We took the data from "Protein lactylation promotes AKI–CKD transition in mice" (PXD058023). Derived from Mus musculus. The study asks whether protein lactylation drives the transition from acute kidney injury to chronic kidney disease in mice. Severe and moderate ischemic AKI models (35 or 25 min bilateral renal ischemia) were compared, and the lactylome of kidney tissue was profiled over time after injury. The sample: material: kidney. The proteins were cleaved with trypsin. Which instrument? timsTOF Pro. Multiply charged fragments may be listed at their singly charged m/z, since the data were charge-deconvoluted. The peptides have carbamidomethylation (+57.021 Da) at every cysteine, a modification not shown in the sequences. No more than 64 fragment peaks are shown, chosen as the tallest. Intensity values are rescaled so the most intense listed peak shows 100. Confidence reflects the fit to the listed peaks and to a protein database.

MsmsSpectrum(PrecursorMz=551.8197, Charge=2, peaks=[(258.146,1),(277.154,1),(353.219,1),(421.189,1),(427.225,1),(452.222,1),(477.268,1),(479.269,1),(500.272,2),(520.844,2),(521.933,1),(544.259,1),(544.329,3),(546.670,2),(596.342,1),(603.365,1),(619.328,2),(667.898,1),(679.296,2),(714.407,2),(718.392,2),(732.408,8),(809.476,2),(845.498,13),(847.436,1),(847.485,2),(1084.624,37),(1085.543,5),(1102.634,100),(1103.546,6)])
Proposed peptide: EKIEK(hib)LEK (40%)
Precursor neutral mass: 1101.625 Da
Annotated peaks:
p	1102.634
y6	845.498
y5	732.408
b4	500.272
b6-H2O	809.476
b5	714.407
y4	603.365
b3-H2O	353.219
b2	258.146